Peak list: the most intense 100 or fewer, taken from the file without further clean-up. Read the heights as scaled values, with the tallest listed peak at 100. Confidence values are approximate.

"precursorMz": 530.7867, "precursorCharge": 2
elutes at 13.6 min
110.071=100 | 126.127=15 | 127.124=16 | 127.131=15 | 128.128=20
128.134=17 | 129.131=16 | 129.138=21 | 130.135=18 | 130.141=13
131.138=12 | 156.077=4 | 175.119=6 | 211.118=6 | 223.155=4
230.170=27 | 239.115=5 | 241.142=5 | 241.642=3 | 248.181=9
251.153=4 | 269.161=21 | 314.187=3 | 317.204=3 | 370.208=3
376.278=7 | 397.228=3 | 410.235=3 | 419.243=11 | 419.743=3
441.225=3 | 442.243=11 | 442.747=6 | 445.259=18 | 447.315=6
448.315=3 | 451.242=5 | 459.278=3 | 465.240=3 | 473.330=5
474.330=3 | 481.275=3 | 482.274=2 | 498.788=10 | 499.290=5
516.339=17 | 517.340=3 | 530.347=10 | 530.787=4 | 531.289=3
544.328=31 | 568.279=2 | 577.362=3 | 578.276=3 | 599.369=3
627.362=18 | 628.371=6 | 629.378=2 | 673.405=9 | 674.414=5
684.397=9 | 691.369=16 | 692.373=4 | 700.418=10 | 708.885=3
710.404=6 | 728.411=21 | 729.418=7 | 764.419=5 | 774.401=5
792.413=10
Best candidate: [TMT6plex]-SQVM[Oxidation]THL
Estimated probability: 99%
Close rivals: none close
Mods: a TMT 6/10/11-plex tag on the N-terminus and oxidation on M4
Elemental formula: C42[13C]4H78N11[15N]O14S
Calculated monoisotopic mass: 1059.5586 Da
Precursor mass error: +0.3 ppm
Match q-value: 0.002
Peptide ends: one end was not made by the enzyme
Order not fixed by the main ion series: none
Interpreted peaks:
ion	m/z
immonium H	110.071
reporter ion	126.127
reporter ion	127.124
reporter ion	127.131
reporter ion	128.128
reporter ion	128.134
reporter ion	129.131
reporter ion	129.138
reporter ion	130.135
reporter ion	130.141
reporter ion	131.138
int TH-CO	211.118
whole tag	230.170
int TH	239.115
y2-H2O	251.153
y2	269.161
b1	317.204
y3	370.208
b2	445.259
b6++	465.240
precursor-CH4SO++	498.788
precursor-CH4SO++ isotope	499.290
a3	516.339
a3 isotope	517.340
precursor++	530.787
precursor++ isotope	531.289
b3	544.328
b4-CH4SO	627.362
b4-CH4SO isotope	628.371
b4-CH4SO 2nd isotope	629.378
b4	691.369
b4 isotope	692.373
b5-CH4SO	728.411
b5-CH4SO isotope	729.418
a5	764.419
b5-H2O	774.401
b5	792.413

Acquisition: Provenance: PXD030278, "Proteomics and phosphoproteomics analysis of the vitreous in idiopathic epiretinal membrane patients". Biological source: Homo sapiens. Conditions of this sample: material: vitreous humor. The protease here was trypsin. For these measurements the instrument was Orbitrap Exploris 480 and fragmentation was done by HCD.